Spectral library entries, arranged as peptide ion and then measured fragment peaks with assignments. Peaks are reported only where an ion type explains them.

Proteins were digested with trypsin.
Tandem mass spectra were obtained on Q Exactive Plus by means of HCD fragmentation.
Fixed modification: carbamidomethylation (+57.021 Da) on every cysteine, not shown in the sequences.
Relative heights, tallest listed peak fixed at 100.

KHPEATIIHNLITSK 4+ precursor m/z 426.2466
129.10 <100> "y1-H2O"
130.09 <43> "y1-NH3"
147.11 <54> "y1"
216.13 <9> "y2-H2O"
234.14 <22> "y2"
238.12 <9> "b4-NH3++"
249.13 <48> "b2-NH3"
266.16 <10> "b2"
298.14 <8> "internal PEA"
335.19 <27> "y3"
341.22 <8> "internal NLI"
365.19 <9> "internal IHN"
406.73 <24> "y7++"
448.28 <10> "y4"
463.28 <13> "y8++"
475.23 <7> "b4-NH3"
478.28 <12> "internal IIHN"
546.27 <7> "b5-NH3"
561.36 <5> "y5"
562.80 <6> "b10-NH3++"
625.35 <5> "internal PEATII"
664.34 <5> "b6"
675.40 <23> "y6"
812.46 <17> "y7"
925.55 <7> "y8"
Reliability: high, 99%

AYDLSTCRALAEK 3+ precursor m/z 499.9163
112.09 <3> "immonium R-NH3"
129.10 <69> "y1-H2O"
130.06 <3> "y2-NH3++"
130.09 <31> "y1-NH3"
136.07 <100> "immonium Y"
147.11 <47> "y1"
157.13 <11> "internal AL-CO"
171.08 <3> "internal ST-H2O"
173.09 <8> "internal AE-CO"
173.13 <9> "internal LS-CO"
183.11 <4> "internal LS-H2O"
185.13 <6> "internal AL"
189.09 <3> "internal ST"
201.09 <3> "internal AE"
201.12 <26> "internal LS"
207.11 <54> "a2"
229.12 <8> "internal DL"
235.11 <12> "b2"
251.10 <4> "internal YD-CO"
258.14 <14> "y2-H2O"
276.15 <9> "y2"
279.10 <7> "internal YD"
347.19 <8> "y3"
350.13 <7> "b3"
474.75 <3> "y8++"
518.26 <13> "y9++"
574.80 <17> "y10++"
623.81 <3> "y11-NH3++"
632.32 <26> "y11++"
713.84 <5> "y12++"
948.49 <5> "y8"
1035.52 <11> "y9"
Reliability: high, 99%

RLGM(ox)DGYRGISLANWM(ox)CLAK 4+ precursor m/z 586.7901
200.14 <11> "y2-H2O"
201.12 <20> "y2-NH3"
218.15 <43> "y2"
331.23 <14> "y3"
345.16 <9> "internal CLA"
404.18 <17> "y6-NH3++"
421.15 <15> "internal M(ox)CL"
491.26 <69> "y4"
511.74 <8> "b9++"
525.28 <54> "b5-CH4SO"
559.28 <14> "b10-H2O++"
568.29 <22> "b10++"
574.30 <45> "y5-CH4SO"
582.29 <27> "precursor-H2O++++"
589.27 <52> "b5"
602.80 <62> "b11-H2O++"
611.80 <100> "b11++"
638.30 <72> "y5"
659.34 <14> "b12-H2O++"
668.34 <93> "b12++"
703.86 <68> "b13++"
760.38 <32> "y6-CH4SO"
760.88 <70> "b14++"
761.38 <77> "b14++ iso1"
824.37 <39> "y6"
853.92 <9> "b15++"
854.43 <17> "b15++ iso1"
874.42 <26> "y7-CH4SO"
938.41 <30> "y7"
Reliability: high, 99%

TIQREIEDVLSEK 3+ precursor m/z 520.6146
129.10 <42> "y1-H2O"
130.09 <20> "y1-NH3"
147.11 <35> "y1"
173.13 <6> "internal LS-CO"
183.11 <5> "internal LS-H2O"
185.16 <6> "internal VL-CO"
187.11 <9> "internal DV-CO"
187.14 <100> "a2"
189.09 <3> "internal SE-CO"
197.13 <6> "b2-H2O"
201.12 <8> "internal LS"
213.16 <3> "internal VL"
215.10 <3> "internal DV"
215.14 <17> "b2"
217.08 <4> "internal SE"
245.08 <3> "internal ED"
258.14 <10> "y2-H2O"
276.15 <7> "y2"
363.19 <24> "y3"
414.21 <4> "internal QRE"
476.27 <13> "y4"
499.30 <7> "b4"
527.29 <4> "internal IQRE"
575.34 <10> "y5"
600.35 <4> "a5"
609.32 <4> "y10++"
628.33 <21> "b5"
664.34 <13> "y11-H2O++"
664.84 <14> "y11-NH3++"
673.35 <36> "y11++"
690.36 <11> "y6"
729.89 <6> "y12++"
741.42 <4> "b6"
819.41 <7> "y7"
985.49 <8> "b8"
Reliability: high, 99%

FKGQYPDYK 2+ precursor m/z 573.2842
84.04 <1> "immonium Q-NH3"
84.08 <19> "immonium K-NH3"
101.11 <2> "immonium K"
120.08 <12> "immonium F"
129.10 <100> "y1-H2O"
130.09 <7> "y1-NH3"
136.08 <9> "immonium Y"
147.11 <16> "y1"
186.09 <6> "internal GQ"
213.09 <5> "internal PD"
259.14 <3> "b2-NH3"
276.17 <7> "b2"
292.16 <4> "y2-H2O"
293.15 <1> "y2-NH3"
310.18 <32> "y2"
349.15 <5> "internal GQY"
376.15 <6> "internal YPD"
425.20 <2> "y3"
477.24 <2> "internal KGQY"
491.24 <1> "y8-NH3++"
499.75 <4> "y8++"
504.25 <2> "y4-H2O"
522.25 <23> "y4"
596.32 <1> "a5"
624.31 <2> "b5"
667.30 <2> "y5-H2O"
685.32 <7> "y5"
796.35 <1> "y6-NH3"
836.39 <5> "b7"
853.37 <1> "y7-NH3"
870.40 <23> "y7"
Reliability: high, 99%

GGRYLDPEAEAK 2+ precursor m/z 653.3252
101.11 <2> "immonium K"
102.06 <11> "immonium E"
112.09 <2> "immonium R-NH3"
115.05 <1> "b2"
129.10 <35> "y1-H2O"
130.09 <15> "y1-NH3"
136.08 <5> "immonium Y"
147.11 <27> "y1"
173.09 <3> "internal EA-CO"
183.08 <1> "internal EA-H2O"
199.11 <3> "internal PE-CO"
200.14 <6> "y2-H2O"
201.09 <5> "internal EA"
201.12 <3> "y2-NH3"
218.15 <37> "y2"
227.10 <8> "internal PE"
254.12 <3> "b3-NH3"
271.15 <5> "b3"
298.14 <5> "internal PEA"
329.18 <8> "y3-H2O"
342.13 <1> "internal DPE"
347.19 <4> "y3"
380.19 <2> "b7++"
417.19 <1> "b4-NH3"
418.23 <11> "y4"
427.18 <7> "internal PEAE"
434.21 <2> "b4"
444.71 <7> "b8++"
471.22 <2> "b9-H2O++"
480.23 <10> "b9++"
498.22 <4> "internal PEAEA"
519.30 <2> "a5"
530.27 <2> "b5-NH3"
544.75 <5> "b10++"
547.29 <4> "b5"
626.31 <3> "y6-H2O"
644.32 <43> "y6"
662.32 <100> "b6"
860.42 <2> "a8"
888.42 <16> "b8"
959.46 <13> "b9"
1060.50 <8> "a10"
1088.50 <19> "b10"
1131.53 <5> "a11"
1159.53 <9> "b11"
Reliability: high, 99%